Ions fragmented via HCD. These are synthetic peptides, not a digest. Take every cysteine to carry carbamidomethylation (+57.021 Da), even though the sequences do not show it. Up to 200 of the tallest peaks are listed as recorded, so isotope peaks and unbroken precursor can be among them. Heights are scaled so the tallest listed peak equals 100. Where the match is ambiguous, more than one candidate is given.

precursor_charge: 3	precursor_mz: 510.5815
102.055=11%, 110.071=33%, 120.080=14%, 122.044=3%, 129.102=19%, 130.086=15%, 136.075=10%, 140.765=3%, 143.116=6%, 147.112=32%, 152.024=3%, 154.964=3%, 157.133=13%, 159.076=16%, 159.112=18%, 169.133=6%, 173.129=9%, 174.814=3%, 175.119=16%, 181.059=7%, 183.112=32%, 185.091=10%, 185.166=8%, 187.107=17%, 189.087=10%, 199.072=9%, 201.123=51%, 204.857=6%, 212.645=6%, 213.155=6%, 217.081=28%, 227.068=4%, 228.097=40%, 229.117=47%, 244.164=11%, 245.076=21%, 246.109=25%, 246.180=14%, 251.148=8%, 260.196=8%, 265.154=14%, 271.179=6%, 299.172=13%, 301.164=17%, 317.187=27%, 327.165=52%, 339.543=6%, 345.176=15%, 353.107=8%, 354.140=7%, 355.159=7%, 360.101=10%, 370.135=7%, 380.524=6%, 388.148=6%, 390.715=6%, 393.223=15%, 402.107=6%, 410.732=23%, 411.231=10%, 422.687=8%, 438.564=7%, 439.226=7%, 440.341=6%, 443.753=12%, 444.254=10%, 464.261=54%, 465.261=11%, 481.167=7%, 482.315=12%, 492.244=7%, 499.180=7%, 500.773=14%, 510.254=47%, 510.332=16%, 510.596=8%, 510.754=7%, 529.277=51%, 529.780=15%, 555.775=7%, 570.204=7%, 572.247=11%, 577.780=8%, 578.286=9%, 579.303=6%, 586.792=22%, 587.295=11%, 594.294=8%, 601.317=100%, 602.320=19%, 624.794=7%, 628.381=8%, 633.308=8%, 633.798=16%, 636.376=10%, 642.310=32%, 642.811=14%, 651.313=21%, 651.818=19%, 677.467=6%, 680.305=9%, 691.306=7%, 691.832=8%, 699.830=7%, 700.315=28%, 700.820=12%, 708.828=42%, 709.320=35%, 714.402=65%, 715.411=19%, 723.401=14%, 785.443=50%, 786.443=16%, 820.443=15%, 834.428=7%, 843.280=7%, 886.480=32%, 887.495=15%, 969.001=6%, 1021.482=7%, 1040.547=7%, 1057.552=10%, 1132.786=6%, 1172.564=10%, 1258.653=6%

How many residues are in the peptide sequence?
Length: 14 residues.

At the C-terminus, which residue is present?
R = arginine.

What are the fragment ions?
y(1) 175.119, y(3) 317.187, y(4) 464.261, y(5) 601.317, y(5)++ 301.164, y(6) 714.402, y(7) 785.443, y(7)++ 393.223, y(8) 886.480, y(8)++ 443.753, y(9)++ 500.773, y(10) 1057.552, y(10)++ 529.277, y(11) 1172.564, y(11)++ 586.792, y(12)++ 651.313, y(13)++ 708.828, b(2) 229.117, y(11)-H2O++ 577.780, y(11)-NH3++ 578.286, y(12)-H2O++ 642.310, y(13)-H2O++ 699.830, y(13)-NH3++ 700.315, b(12)-H2O++ 633.798, a(2) 201.123, internal DE-CO 217.081, internal DE-H2O 227.068, internal DE 245.076, internal LH 251.148, internal DED 360.101, internal DGNT 388.148, immonium E 102.055, immonium H 110.071, immonium F 120.080, y(8)++ M+1 444.254, y(4) M+1 465.261, y(10)++ M+1 529.780, y(11)++ M+1 587.295, y(5) M+1 602.320, y(12)-H2O++ M+1 642.811, y(12)++ M+1 651.818, y(13)-NH3++ M+1 700.820, y(6) M+1 715.411, y(7) M+1 786.443

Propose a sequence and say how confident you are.
LDEDGNTALHFAAR [99%]

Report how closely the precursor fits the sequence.
We calculate m/z 510.5829, so the error is -2.8 ppm.

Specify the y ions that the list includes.
y1, y3, y4, y5, y6, y7, y8, y9, y10, y11, y12 and y13.

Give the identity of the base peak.
The signal at m/z 601.317 is annotated y(5): the last 5 residues (HFAAR), charge 1+.

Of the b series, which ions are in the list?
b2.